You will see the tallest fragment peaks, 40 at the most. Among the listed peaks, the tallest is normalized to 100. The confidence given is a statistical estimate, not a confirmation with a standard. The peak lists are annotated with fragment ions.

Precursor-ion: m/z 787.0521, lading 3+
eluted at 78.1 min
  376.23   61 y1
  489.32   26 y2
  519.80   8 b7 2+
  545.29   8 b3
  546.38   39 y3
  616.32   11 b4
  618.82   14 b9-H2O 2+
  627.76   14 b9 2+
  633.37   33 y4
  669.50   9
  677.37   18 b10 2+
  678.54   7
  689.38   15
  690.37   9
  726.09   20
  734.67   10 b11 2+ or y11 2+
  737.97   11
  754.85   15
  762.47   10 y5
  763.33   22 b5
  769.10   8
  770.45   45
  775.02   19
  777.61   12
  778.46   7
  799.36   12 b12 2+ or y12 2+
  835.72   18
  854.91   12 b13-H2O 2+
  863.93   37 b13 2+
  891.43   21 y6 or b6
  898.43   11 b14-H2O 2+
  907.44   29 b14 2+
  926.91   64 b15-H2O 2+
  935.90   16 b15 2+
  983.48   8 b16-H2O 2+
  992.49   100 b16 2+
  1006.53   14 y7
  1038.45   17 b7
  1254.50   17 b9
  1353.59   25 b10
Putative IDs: {"[TMT6plex]-GEEAFQM[Oxidation]SEVDEESGLK[TMT6plex]": "very strong, 99%"}
Molecular formula: C94[13C]8H161N21[15N]2O38S
Bonds covered: 11 of 16
Taxon: Homo sapiens
Order not fixed by the main ion series: G1-E3, Q6-M7, S8-E9, D11-E12

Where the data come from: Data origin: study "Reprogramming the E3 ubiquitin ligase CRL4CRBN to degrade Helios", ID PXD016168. The biological source of the sample is Homo sapiens. Experimental condition: run type: fraction series; strain: Jurkat; material: cells; health: T-cell acute lymphoblastic leukemia cell line; time: 4 hours; tmt channels: vehicle (DMSO) x3, ALV1 1 µM, ALV2 1 µM; fraction: 2. Enzyme: trypsin. MS instrument: Orbitrap Fusion Lumos | fragmentation: CID. Fragment tolerance: 0.5 m/z.